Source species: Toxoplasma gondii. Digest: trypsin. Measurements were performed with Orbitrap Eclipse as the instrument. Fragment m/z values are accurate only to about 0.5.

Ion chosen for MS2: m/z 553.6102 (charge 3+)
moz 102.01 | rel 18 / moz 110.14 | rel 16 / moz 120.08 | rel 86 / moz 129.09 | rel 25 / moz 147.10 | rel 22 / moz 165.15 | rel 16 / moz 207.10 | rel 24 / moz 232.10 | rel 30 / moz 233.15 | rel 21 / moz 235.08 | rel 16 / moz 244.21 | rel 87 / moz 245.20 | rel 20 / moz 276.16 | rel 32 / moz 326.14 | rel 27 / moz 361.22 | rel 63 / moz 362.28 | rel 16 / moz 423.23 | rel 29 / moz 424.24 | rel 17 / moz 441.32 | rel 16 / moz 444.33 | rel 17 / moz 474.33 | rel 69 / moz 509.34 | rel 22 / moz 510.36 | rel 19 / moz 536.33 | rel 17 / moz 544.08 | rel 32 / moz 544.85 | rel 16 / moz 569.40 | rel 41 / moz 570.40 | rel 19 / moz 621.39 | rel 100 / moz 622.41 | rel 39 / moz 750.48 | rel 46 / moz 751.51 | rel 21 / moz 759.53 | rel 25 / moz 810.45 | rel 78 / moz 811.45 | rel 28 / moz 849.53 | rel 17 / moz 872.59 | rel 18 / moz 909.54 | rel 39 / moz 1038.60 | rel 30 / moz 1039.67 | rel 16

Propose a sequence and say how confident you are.
ASLHTQGDVEFLEGR
Confidence: 99%

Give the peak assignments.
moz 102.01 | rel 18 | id ? / moz 110.14 | rel 16 | id immonium H / moz 120.08 | rel 86 | id immonium F / moz 129.09 | rel 25 | id ? / moz 147.10 | rel 22 | id ? / moz 165.15 | rel 16 | id ? / moz 207.10 | rel 24 | id ? / moz 232.10 | rel 30 | id y2 / moz 233.15 | rel 21 | id ? / moz 235.08 | rel 16 | id ? / moz 244.21 | rel 87 | id a3 / moz 245.20 | rel 20 | id ? / moz 276.16 | rel 32 | id ? / moz 326.14 | rel 27 | id ? / moz 361.22 | rel 63 | id y3 / moz 362.28 | rel 16 | id y3 isotope / moz 423.23 | rel 29 | id ? / moz 424.24 | rel 17 | id ? / moz 441.32 | rel 16 | id ? / moz 444.33 | rel 17 | id ? / moz 474.33 | rel 69 | id y4 / moz 509.34 | rel 22 | id ? / moz 510.36 | rel 19 | id ? / moz 536.33 | rel 17 | id ? / moz 544.08 | rel 32 | id ? / moz 544.85 | rel 16 | id ? / moz 569.40 | rel 41 | id ? / moz 570.40 | rel 19 | id ? / moz 621.39 | rel 100 | id y5 / moz 622.41 | rel 39 | id y5 isotope / moz 750.48 | rel 46 | id y6 / moz 751.51 | rel 21 | id y6 isotope / moz 759.53 | rel 25 | id ? / moz 810.45 | rel 78 | id b8 / moz 811.45 | rel 28 | id b8 isotope / moz 849.53 | rel 17 | id y7 / moz 872.59 | rel 18 | id ? / moz 909.54 | rel 39 | id b9 / moz 1038.60 | rel 30 | id b10 / moz 1039.67 | rel 16 | id b10 isotope

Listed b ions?
b8, b9 and b10.

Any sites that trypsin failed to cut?
No missed sites.